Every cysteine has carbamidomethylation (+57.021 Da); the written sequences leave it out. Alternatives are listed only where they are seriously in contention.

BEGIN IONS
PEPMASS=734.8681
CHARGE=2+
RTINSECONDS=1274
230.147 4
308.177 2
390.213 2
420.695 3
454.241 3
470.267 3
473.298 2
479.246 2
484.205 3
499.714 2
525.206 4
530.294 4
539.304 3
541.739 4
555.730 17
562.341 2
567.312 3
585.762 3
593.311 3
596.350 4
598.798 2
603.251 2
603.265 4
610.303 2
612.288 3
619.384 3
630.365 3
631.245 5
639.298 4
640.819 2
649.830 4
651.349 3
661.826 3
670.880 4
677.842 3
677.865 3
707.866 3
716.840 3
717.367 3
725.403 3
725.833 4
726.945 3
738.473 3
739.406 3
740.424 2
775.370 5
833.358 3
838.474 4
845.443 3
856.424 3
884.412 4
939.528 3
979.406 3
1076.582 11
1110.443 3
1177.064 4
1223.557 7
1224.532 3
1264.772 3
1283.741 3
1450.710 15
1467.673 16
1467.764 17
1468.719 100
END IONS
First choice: NYDHTVHENLVK 0.99
Elemental formula: C64H97N19O21; Monoisotopic mass: 1467.7106 Da; Intensity explained: 48%; From protein: GAPS4 PD-(D/E)XK nuclease domain-containing protein (D1632_05490, A0A3M7LCG1); Species: Chryseobacterium nematophagum; Measured neutral mass: 1467.722 Da; Order taken from the database: Y2-D3, H7-N9, V11-K12
Assigned peaks:
| m/z | ion |
|---|---|
| 1468.72 | prec |
| 555.73 | b9++ |
| 1076.58 | y9 |
| 1223.56 | b10 |
| 631.25 | b5 |
| 603.27 | b10-H2O++ |
| 838.47 | y7 |
| 677.84 | y11++ |
| 939.53 | y8 |
| 612.29 | b10++ |
| 1110.44 | b9 |
| 470.27 | y8++ |
| 739.41 | y6 |
| 979.41 | b8-NH3 |
| 603.25 | a5 |

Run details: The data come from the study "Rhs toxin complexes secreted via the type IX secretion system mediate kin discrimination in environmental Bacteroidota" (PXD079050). Taxon: Chryseobacterium nematophagum. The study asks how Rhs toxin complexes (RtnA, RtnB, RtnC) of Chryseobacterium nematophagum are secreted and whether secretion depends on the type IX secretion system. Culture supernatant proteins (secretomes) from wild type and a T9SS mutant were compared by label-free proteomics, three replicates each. The sample: material: culture supernatant (secreted proteins); time: overnight culture; extract: TCA precipitation. Proteins were cut into peptides with trypsin. Instrument: timsTOF HT.